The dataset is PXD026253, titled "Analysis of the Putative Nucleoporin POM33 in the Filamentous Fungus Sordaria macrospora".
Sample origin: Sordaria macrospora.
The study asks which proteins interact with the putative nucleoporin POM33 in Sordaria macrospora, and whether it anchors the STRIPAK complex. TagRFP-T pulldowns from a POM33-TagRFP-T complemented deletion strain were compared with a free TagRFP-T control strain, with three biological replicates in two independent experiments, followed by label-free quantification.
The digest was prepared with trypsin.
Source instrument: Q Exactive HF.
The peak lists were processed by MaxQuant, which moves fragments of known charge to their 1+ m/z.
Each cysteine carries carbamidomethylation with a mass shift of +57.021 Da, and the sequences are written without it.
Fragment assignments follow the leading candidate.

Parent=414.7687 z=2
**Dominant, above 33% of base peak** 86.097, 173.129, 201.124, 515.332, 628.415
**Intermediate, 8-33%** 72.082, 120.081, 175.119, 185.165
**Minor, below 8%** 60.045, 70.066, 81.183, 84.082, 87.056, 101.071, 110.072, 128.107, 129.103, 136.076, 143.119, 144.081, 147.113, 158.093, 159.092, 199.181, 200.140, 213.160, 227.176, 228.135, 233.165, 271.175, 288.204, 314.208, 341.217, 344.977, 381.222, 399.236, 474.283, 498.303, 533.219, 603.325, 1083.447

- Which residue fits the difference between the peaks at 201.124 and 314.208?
  Here the gap is 113.084, a match for leucine or isoleucine (L/I) with its residue mass of 113.084.

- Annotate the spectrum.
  {"y1+": 175.12, "y2+": 288.20, "y4+": 515.33, "y5+": 628.42, "b2+": 201.12, "b3+": 314.21, "y1-NH3+": 158.09, "y2-NH3+": 271.18, "y3-NH3+": 399.24, "y4-NH3+": 498.30, "a1+": 60.05, "a2+": 173.13, "internal LV-CO": 185.17, "internal LL-CO": 199.18, "internal VQ-CO": 200.14, "internal LV": 213.16, "internal LL": 227.18, "internal VQ": 228.14, "internal LVQ": 341.22, "imm V": 72.08, "imm L/I": 86.10, "imm Q": 101.07}

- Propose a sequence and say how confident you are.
  1) SLLVQLR	90%

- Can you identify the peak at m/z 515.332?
  The ion y4+ accounts for m/z 515.332: the last 4 residues (VQLR), charge 1+.

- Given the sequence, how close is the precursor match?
  That is an error of 0.0 ppm, since the calculated m/z is 414.7687.